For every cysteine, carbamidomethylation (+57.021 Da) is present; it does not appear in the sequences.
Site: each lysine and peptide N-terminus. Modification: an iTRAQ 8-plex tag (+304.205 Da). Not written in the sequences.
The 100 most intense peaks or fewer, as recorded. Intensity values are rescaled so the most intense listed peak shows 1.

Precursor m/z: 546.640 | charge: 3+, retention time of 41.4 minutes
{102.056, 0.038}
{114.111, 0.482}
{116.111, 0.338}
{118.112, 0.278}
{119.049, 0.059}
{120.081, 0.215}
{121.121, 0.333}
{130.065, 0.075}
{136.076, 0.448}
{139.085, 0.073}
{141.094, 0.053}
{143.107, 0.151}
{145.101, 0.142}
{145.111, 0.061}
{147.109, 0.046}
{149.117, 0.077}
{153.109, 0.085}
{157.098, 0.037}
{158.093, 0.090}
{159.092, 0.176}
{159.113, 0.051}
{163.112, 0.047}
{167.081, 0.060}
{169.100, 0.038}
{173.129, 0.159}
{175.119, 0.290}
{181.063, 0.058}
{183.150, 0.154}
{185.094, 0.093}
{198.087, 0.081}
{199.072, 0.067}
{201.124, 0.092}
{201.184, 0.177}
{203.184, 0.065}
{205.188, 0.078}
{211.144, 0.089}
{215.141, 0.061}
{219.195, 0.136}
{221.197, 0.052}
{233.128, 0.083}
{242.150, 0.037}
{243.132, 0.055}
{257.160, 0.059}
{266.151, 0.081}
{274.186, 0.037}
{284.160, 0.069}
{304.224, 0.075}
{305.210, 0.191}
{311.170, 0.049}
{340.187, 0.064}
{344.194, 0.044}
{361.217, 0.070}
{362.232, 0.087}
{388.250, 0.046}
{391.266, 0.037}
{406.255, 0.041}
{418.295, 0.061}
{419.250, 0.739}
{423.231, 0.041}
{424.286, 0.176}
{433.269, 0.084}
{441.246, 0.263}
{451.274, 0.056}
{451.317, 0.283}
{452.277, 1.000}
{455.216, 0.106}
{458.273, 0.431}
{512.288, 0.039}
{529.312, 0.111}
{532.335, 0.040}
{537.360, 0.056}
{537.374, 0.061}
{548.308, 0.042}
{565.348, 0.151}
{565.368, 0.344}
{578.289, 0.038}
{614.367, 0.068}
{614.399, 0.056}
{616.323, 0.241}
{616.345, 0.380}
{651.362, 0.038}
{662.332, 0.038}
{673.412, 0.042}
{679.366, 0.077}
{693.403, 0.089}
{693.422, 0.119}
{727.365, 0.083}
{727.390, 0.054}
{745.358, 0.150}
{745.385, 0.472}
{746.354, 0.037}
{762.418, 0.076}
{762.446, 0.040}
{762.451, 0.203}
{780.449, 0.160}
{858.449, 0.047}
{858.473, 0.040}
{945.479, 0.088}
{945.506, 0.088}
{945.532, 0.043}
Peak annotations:
175.119  y(1)
274.186  y(2)
361.217  y(3)
458.273  y(4)
529.312  y(5)
616.345  y(6)
745.385  y(7)
858.473  y(8)
945.506  y(9)
452.277  b(1)
565.368  b(2)
693.422  b(3)
780.449  b(4)
158.093  y(1)-17
257.160  y(2)-17
344.194  y(3)-17
441.246  y(4)-17
512.288  y(5)-17
727.365  y(7)-18
762.446  b(4)-18
424.286  a(1)
537.374  a(2)
266.151  PSV-18 internal
284.160  PSV internal
102.056  imm(E)
114.111  tag reporter
116.111  tag reporter
118.112  tag reporter
121.121  tag reporter
Match: FLQSLESAPSVR
Estimated probability: 99%
PTMs: only the fixed ones
Calculated monoisotopic mass: 1636.9091 Da
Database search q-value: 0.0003
Protein's organism: Felis catus
Measured neutral mass: 1636.898 Da

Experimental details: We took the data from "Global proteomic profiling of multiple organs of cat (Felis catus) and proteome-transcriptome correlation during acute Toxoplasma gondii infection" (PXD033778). Sample origin: Felis catus. Sample details: time: 7 days post-infection. Enzymatic digestion was performed using trypsin. Analysis was carried out on TripleTOF 5600.